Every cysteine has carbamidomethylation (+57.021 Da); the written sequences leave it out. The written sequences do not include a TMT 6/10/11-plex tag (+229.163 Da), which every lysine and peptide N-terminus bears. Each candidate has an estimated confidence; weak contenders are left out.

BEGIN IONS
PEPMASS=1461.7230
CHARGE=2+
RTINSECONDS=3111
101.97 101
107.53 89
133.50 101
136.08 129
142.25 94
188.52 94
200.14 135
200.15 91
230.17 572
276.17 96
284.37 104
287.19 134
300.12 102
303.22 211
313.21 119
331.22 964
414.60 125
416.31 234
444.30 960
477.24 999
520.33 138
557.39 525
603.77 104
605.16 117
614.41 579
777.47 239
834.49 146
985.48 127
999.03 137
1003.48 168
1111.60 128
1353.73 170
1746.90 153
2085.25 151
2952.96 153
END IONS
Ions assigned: 136.08: Imm-Y; 230.17: whole tag; 303.22: a1; 331.22: b1; 416.31: a2; 444.30: b2; 477.24: y4; 557.39: b3; 614.41: b4; 777.47: b5; 834.49: b6; 1003.48: y9; 1111.60: b8; 1353.73: b10
Candidates, best first:
* TLLGYGYNIEPPDQEPSQVDSQSR (0.90)
Mods: only the fixed ones; Elemental formula: C124[13C]4H197N32[15N]O45; Calculated monoisotopic mass: 2921.4246 Da; Mass error: +2.3 ppm; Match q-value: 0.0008; Protein: Ryanodine receptor 1 (Ryr1, E9PZQ0); Protein positions: 1046-1069; Neutral mass: 2921.431 Da; Residues the ladder does not order: Y7-N8, I9-E10, P11-E15, P16-D20, S21-R24

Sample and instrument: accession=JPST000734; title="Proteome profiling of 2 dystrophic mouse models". Sample origin: Mus musculus. Conditions of this sample: strain: C57BL/6 background; material: tibialis anterior muscle; health: mixed: healthy and Duchenne muscular dystrophy models; time: 80 weeks of age; multiplexed genotypes: wild type, mdx, mdx52 (3 mice each); fraction: IEF fraction 13. Digestion enzyme: trypsin. Note that the data were acquired on Q Exactive with HCD fragmentation.